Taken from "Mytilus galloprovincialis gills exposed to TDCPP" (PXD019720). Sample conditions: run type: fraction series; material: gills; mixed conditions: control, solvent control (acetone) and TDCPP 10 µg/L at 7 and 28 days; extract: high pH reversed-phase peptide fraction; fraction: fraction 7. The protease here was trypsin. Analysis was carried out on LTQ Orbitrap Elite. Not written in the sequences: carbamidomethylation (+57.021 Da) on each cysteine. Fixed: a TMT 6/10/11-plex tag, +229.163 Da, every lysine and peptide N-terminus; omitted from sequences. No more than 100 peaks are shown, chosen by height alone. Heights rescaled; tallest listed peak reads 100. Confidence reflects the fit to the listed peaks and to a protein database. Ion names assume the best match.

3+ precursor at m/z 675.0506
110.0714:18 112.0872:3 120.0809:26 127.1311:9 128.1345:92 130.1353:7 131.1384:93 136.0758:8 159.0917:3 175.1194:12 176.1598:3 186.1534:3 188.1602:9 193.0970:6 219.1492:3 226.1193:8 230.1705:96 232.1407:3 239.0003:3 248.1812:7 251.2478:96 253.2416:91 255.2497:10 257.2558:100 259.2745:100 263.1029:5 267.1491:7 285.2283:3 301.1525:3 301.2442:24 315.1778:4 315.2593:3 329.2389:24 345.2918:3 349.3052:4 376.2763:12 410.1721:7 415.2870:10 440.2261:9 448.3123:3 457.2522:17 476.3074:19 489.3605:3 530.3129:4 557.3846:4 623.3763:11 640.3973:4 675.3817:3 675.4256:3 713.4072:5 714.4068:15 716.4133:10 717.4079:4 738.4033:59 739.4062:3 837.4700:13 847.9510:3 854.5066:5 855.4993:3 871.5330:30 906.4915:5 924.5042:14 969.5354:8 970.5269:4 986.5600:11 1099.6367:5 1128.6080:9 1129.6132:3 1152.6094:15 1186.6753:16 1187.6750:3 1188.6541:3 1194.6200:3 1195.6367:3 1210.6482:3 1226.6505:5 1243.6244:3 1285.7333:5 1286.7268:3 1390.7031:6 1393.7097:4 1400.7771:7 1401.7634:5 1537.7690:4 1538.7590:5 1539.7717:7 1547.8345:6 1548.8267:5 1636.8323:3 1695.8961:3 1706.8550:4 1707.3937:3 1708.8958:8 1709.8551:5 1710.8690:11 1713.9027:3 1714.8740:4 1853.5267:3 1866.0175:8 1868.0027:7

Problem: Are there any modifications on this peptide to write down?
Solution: No, nothing to report.

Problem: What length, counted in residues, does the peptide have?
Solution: The peptide has 14 residues.

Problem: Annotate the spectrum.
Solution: 175.1194 (y1 +R), 232.1407 (y2 +G), 457.2522 (y4 +PQ), 871.5330 (y6 +GK), 986.5600 (y7 +D), 1099.6367 (y8 +I), 1186.6753 (y9 +S), 1285.7333 (y10 +V), 1400.7771 (y11 +D), 1547.8345 (y12 +F), 847.9510 (y13²⁺ +F), 329.2389 (b1 +V), 476.3074 (b2 +F), 623.3763 (b3 +F), 738.4033 (b4 +D), 837.4700 (b5 +V), 924.5042 (b6 +S), 1152.6094 (b8 +ID), 440.2261 (y4-NH3), 854.5066 (y6-NH3), 969.5354 (y7-NH3), 906.4915 (b6-H2O), 301.2442 (a1), 448.3123 (a2), 410.1721 (internal FFD), 530.3129 (internal DGK), 640.3973 (internal GKPQ), 112.0872 (imm. R-NH3), 120.0809 (imm. F), 230.1705 (intact tag), 127.1311 (reporter ion), 128.1345 (reporter ion), 130.1353 (reporter ion), 131.1384 (reporter ion), 739.4062 (b4 13C), 1187.6750 (y9 13C), 1286.7268 (y10 13C), 1548.8267 (y12 13C)

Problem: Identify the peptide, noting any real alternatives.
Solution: VFFDVSIDGKPQGR, probability 0.99

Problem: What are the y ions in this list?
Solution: y1, y2, y4, y6, y7, y8, y9, y10, y11, y12 and y13.

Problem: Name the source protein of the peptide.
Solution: Peptidyl-prolyl cis-trans isomerase (MGAL_10B044806, A0A8B6FTW5), residues 33 to 46.